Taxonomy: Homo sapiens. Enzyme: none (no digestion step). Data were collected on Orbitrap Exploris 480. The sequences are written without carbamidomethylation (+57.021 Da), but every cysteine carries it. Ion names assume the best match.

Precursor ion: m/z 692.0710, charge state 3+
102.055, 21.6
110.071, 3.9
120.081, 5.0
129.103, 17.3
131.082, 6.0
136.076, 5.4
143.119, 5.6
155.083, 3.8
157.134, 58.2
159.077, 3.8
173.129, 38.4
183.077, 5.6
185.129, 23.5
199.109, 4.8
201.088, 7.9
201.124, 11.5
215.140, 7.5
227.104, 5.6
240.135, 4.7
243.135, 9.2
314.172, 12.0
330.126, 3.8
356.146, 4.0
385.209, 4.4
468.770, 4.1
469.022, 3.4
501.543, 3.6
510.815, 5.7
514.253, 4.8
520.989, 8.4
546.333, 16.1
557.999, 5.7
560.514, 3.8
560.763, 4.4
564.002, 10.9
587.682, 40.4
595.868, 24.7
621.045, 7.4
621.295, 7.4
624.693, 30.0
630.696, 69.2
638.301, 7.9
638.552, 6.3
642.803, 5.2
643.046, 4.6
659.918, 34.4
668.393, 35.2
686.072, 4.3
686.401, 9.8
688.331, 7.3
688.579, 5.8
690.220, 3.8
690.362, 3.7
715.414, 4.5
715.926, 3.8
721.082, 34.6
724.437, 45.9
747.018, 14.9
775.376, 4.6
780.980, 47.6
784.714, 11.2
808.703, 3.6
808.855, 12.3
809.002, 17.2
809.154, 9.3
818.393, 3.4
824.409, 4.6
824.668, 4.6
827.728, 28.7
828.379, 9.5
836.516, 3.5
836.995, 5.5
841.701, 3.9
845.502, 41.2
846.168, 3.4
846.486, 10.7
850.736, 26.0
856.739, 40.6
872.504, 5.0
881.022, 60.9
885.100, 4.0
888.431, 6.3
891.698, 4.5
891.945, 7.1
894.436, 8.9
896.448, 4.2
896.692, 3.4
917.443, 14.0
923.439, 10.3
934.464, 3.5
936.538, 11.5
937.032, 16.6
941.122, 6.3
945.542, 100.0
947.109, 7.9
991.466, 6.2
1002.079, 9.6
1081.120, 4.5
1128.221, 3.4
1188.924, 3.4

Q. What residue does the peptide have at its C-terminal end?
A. Arginine, symbol R.

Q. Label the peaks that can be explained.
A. 945.542 y16 2+; 630.696 y16 3+; 881.022 y15 2+; 157.134 a2; 780.980 y13 2+; 724.437 y12 2+; 845.502 y14 2+; 587.682 y15 3+; 668.393 y17 3+; 659.918 y11 2+; 595.868 y10 2+; 185.129 b2; 102.055 imm(E); 937.032 y16-NH3 2+; 546.333 y9 2+; 314.172 b3; 936.538 y16-H2O 2+; 686.401 p-NH3 3+; 1002.079 y17 2+; 243.135 int. IE; 201.088 int. EA; 215.140 int. IE-CO; 510.815 y8 2+; 183.077 int. EA-H2O; 836.995 y14-NH3 2+; 872.504 y15-NH3 2+; 514.253 b5; 385.209 b4; 686.072 p-H2O 3+; 110.071 imm(H); 715.926 y12-NH3 2+

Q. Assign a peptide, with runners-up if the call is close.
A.
1) AIEAELEKVAHQLQALRR-(-0.98), probability 0.99